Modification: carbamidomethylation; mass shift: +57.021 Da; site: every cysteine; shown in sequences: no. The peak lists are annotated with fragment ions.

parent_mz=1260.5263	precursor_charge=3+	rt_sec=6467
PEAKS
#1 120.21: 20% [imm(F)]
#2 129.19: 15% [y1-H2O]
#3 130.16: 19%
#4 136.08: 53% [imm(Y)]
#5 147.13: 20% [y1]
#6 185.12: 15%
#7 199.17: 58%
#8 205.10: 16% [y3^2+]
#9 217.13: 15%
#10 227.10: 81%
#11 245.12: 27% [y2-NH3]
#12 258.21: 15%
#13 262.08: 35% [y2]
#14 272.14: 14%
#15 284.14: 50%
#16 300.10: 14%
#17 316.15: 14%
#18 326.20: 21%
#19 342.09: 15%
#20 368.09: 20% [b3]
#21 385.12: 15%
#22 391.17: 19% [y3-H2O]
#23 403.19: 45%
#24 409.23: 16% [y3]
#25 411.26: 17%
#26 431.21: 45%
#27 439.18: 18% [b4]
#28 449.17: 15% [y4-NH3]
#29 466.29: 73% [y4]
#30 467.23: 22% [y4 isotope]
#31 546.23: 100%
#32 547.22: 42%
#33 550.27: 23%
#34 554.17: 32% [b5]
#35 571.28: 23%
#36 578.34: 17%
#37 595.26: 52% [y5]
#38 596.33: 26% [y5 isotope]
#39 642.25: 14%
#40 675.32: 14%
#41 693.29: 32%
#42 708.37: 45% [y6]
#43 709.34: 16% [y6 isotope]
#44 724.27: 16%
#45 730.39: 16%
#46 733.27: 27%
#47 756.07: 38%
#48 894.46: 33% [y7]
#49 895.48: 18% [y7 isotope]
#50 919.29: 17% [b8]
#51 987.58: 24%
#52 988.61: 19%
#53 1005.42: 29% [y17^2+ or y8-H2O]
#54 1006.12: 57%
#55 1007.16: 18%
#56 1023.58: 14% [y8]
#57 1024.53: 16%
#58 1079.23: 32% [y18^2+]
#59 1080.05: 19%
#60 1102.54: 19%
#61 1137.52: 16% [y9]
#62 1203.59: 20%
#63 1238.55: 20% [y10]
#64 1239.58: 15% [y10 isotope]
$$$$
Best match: YGM(ox)ADSYDEQGNYIFPEGFDPETNEWLEGFDK, 0.99
Modifications: oxidation on M3; Calculated mass: 3778.5570 Da; Explained intensity: 42%; Cleavages seen: 15 of 31; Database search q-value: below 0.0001; From protein: Small ribosomal subunit protein bS1 (rpsA, A0QYY6); Position in protein: 378-409; Residues the ladder does not order: Y1-M3, S6-D8, E9-I14, F15-E22

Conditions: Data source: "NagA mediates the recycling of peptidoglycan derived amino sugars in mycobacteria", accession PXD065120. Source organism: Mycolicibacterium smegmatis. Conditions of this sample: material: whole cells; medium: Middlebrook 7H9; time: mid-exponential phase (OD600 0.8); genotype: nagA deletion mutant. The proteins had been digested by trypsin. The peptides were measured on Orbitrap Fusion. Fragment tolerance: 0.5 m/z.